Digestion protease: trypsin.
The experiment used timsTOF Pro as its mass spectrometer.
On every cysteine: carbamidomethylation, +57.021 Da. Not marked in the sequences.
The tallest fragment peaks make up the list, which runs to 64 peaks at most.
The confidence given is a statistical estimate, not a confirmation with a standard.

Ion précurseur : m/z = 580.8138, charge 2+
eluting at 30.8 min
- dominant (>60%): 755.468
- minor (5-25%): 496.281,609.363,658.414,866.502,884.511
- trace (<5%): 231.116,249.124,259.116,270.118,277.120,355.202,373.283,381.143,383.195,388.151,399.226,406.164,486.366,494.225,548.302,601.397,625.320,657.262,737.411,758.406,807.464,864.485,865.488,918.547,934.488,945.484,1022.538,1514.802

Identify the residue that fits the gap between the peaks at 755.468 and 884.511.
Gap: 129.043 | Match: glutamate (E) | Residue mass: 129.043

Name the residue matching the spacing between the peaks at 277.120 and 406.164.
The observed gap, 129.044, agrees with the residue mass of glutamate (E), 129.043.

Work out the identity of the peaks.
y3 +IIK = 373.283, y4 +I = 486.366, y5 +D = 601.397, y6 +G = 658.414, y7 +P = 755.468, y8 +E = 884.511, b2 +EF = 277.120, b3 +E = 406.164, y8-H2O = 866.502, b3-H2O = 388.151, b6-H2O = 657.262, a2 = 249.124, internal-PGDI = 383.195, internal-GDII = 399.226, internal-PGDII = 496.281, internal-PGDIII = 609.363

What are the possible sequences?
EFEPGDIIIK
Reliability: confident

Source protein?
cAMP-dependent protein kinase regulatory subunit (AM587_10007020, W2MD97), residues 170 to 179 (other genes whose proteins hold it: 1).